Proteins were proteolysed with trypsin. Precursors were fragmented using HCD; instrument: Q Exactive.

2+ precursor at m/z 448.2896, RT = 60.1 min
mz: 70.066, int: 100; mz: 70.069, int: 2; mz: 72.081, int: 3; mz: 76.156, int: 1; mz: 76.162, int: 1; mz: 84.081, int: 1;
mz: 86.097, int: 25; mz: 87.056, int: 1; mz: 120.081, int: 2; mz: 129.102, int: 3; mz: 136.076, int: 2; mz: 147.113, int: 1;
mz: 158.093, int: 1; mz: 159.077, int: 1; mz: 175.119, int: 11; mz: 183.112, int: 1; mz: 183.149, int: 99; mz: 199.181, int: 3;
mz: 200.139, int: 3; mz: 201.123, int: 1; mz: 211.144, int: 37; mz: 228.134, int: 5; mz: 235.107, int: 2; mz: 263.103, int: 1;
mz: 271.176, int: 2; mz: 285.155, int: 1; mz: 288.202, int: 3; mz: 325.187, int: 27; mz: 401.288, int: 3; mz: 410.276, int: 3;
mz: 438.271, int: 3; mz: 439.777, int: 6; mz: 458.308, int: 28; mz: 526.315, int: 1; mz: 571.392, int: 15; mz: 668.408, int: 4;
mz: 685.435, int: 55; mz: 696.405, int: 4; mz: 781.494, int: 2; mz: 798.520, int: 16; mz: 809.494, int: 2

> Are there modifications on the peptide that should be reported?
No.

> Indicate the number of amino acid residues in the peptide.
8 amino acid residues.

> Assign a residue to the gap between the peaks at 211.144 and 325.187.
They sit 114.043 apart, and that matches asparagine (N) (residue mass 114.043).

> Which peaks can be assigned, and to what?
- y1 +R, 175.119
- y2 +L, 288.202
- y3 +L, 401.288
- y4 +G, 458.308
- y5 +L, 571.392
- y6 +N, 685.435
- y7 +L, 798.520
- b2 +PL, 211.144
- b3 +N, 325.187
- b4 +L, 438.271
- y1-17, 158.093
- y2-17, 271.176
- y6-17, 668.408
- y7-17, 781.494
- a2, 183.149
- a4, 410.276
- p-17(2+), 439.777
- internal-LN-28, 200.139
- internal-LN, 228.134
- internal-NLG, 285.155
- imm P, 70.066
- imm L/I, 86.097
- imm N, 87.056

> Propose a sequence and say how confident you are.
PLNLGLLR
How sure: firm